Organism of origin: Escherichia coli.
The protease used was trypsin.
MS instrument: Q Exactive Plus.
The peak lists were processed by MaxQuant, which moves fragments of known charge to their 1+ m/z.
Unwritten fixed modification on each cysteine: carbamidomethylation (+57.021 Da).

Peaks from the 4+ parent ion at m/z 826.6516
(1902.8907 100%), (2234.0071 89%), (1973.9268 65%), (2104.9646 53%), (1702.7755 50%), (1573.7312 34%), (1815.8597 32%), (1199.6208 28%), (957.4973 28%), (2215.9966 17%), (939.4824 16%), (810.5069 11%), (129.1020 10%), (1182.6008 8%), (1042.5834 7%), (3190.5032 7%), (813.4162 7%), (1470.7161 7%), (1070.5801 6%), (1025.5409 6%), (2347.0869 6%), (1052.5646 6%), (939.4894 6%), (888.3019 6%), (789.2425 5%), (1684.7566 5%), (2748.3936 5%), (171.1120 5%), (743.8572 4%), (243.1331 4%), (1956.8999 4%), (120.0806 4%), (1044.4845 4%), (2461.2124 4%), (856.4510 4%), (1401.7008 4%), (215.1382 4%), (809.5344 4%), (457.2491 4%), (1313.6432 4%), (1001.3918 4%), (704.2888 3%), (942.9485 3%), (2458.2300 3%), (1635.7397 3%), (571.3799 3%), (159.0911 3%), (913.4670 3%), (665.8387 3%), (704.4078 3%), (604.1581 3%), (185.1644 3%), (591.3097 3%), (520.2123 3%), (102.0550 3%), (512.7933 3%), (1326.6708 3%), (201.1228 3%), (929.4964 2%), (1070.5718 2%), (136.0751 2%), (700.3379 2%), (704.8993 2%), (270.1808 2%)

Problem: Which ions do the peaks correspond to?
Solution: y4 457.2491 | y6 700.3379 | y7 813.4162 | y11 1326.6708 | y12++ 743.8572 | y13 1573.7312 | y14 1702.7755 | y15 1815.8597 | y16 1902.8907 | y17 1973.9268 | y18 2104.9646 | y19 2234.0071 | y20 2347.0869 | y28 3190.5032 | b2 171.1120 | b3 270.1808 | b8 856.4510 | b9 957.4973 | b10 1070.5801 | b11 1199.6208 | b12++ 665.8387 | b13 1401.7008 | y14-H2O 1684.7566 | y16-H2O++ 942.9485 | y17-NH3 1956.8999 | y19-H2O 2215.9966 | b9-H2O 939.4894 | b10-H2O 1052.5646 | b11-NH3 1182.6008 | b11-H2O++ 591.3097 | b12-NH3 1313.6432 | b14-H2O 1470.7161 | a9 929.4964 | a10 1042.5834 | internal VT 201.1228 | internal TI 215.1382 | internal IE 243.1331 | immonium E 102.0550

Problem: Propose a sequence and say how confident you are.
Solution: IGVTKQDNTIEMASLESCIREDLNENAPR
Match confidence: secure

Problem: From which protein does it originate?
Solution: Glutamine--tRNA ligase (glnS, Q8X9H8), residues 314 to 342.

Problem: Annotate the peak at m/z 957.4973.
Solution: Ion b9 is the peak at m/z 957.4973: the first 9 residues (IGVTKQDNT), charge 1+.

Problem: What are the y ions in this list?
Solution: y4, y6, y7, y11, y12, y13, y14, y15, y16, y17, y18, y19, y20 and y28.

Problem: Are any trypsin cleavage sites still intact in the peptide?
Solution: n = 2; after K5 and R20.